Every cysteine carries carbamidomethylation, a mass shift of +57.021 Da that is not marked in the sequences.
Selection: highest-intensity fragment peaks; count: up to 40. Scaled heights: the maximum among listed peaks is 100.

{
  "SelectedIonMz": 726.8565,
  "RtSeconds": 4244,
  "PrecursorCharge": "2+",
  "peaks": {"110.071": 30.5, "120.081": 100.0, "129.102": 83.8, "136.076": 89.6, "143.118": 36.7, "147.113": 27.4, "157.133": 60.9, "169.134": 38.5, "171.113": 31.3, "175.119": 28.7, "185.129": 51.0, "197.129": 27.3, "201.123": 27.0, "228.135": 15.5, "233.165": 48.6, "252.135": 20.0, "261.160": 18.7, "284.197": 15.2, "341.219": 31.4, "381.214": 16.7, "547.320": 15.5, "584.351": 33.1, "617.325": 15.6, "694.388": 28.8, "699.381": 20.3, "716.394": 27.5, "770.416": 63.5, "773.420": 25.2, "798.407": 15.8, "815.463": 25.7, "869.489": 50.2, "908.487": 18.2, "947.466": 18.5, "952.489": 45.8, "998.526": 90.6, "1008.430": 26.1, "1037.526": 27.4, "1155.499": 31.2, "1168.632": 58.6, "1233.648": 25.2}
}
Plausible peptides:
  ALIFDSYFDAYK (good)
Formula: C71H97N13O20 | Calculated monoisotopic mass: 1451.6973 Da | Precursor error: +0.8 ppm | Bond coverage: 5 of 11 | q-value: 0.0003 | Measured neutral mass: 1451.698 Da | Residues whose order the peaks leave open: A1-L2, D5-D9, A10-Y11
Labelled peaks: immonium F = 120.081, y1-H2O = 129.102, immonium Y = 136.076, y1 = 147.113, a2 = 157.133, b2 = 185.129, y3 = 381.214, y8 = 1008.430, y9 = 1155.499

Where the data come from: Proteins were subjected to digestion with trypsin. Fragmentation by HCD; spectra measured on Orbitrap Exploris 480.